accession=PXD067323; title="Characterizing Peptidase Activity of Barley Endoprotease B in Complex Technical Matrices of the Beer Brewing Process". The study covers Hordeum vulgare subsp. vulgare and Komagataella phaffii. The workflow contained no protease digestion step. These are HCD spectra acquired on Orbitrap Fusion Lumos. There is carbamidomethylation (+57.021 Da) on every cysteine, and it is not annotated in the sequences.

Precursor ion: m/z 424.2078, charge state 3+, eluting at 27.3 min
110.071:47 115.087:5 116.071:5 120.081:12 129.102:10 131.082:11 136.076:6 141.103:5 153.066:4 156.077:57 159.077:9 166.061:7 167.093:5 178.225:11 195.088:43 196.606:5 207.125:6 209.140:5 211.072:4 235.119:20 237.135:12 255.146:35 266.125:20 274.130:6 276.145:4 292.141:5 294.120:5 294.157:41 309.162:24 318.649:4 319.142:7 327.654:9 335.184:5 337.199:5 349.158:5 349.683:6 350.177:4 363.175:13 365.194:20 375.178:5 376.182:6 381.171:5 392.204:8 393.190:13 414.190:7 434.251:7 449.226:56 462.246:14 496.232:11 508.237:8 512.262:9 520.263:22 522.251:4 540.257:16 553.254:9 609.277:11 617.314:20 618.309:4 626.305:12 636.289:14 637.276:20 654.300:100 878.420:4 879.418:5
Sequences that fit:
- TGPHFNPAGHVH (99%)
PTMs: none; Calculated monoisotopic mass: 1269.6003 Da; Intensity explained: 81%; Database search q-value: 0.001; Order taken from the database: T1-G2, P3-H4
Peak identities: 110.071 [H immonium]; 120.081 [F immonium]; 131.082 [a2]; 156.077 [y1]; 159.077 [b2]; 167.093 [int. GH-CO]; 195.088 [int. GH]; 196.606 [y3²⁺]; 207.125 [int. PH-CO]; 235.119 [int. PH]; 237.135 [y2-H2O]; 255.146 [y2]; 266.125 [int. AGH]; 292.141 [int. GPH]; 294.157 [int. GHV]; 309.162 [y6²⁺]; 318.649 [b6-H2O²⁺]; 319.142 [b6-NH3²⁺]; 327.654 [b6²⁺]; 365.194 [a4]; 375.178 [b4-H2O]; 376.182 [b7²⁺]; 392.204 [y3]; 393.190 [b4]; 449.226 [y4]; 462.246 [int. PAGHV]; 496.232 [int. PHFN]; 512.262 [a5]; 520.263 [y5]; 522.251 [b5-H2O]; 540.257 [b5]; 617.314 [y6]; 626.305 [a6]; 636.289 [b6-H2O]; 637.276 [b6-NH3]; 654.300 [b6]; 878.420 [y8]; 879.418 [b9]